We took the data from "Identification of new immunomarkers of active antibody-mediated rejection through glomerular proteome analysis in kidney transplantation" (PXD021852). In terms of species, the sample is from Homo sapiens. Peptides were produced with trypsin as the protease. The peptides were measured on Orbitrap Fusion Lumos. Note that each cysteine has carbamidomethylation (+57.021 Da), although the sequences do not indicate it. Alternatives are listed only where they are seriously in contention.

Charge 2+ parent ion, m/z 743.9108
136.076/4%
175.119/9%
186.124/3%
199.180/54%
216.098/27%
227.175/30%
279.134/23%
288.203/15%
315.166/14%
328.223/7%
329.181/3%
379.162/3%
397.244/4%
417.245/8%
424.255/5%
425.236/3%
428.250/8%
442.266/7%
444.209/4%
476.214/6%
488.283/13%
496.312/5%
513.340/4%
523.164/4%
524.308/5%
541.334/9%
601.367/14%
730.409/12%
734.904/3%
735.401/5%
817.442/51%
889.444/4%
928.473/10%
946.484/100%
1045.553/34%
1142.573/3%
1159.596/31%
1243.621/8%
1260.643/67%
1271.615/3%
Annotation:
| m/z | ion |
|---|---|
| 175.12 | y1 +R |
| 288.20 | y2 +I |
| 417.25 | y3 +E |
| 488.28 | y4 +A |
| 601.37 | y5 +L |
| 730.41 | y6 +Q(+0.98) |
| 817.44 | y7 +S |
| 946.48 | y8 +E |
| 1045.55 | y9 +V |
| 1159.60 | y10 +N |
| 1260.64 | y11 +T |
| 227.18 | b2 +LI |
| 328.22 | b3 +T |
| 442.27 | b4 +N |
| 541.33 | b5 +V |
| 928.47 | y8-H2O |
| 1142.57 | y10-NH3 |
| 1243.62 | y11-NH3 |
| 424.26 | b4-H2O |
| 425.24 | b4-NH3 |
| 524.31 | b5-NH3 |
| 199.18 | a2 |
| 513.34 | a5 |
| 734.90 | precursor-H2O++ |
| 735.40 | precursor-NH3++ |
| 216.10 | TN internal |
| 315.17 | TNV internal |
| 329.18 | ITN internal |
| 428.25 | ITNV internal |
| 444.21 | TNVE internal |
Suggested sequence: LITNVESQ(+0.98)LAEIR
Confidence: secure
Modifications: deamidation on Q8; Formula: C64H111N17O23; Theoretical neutral mass: 1485.8039 Da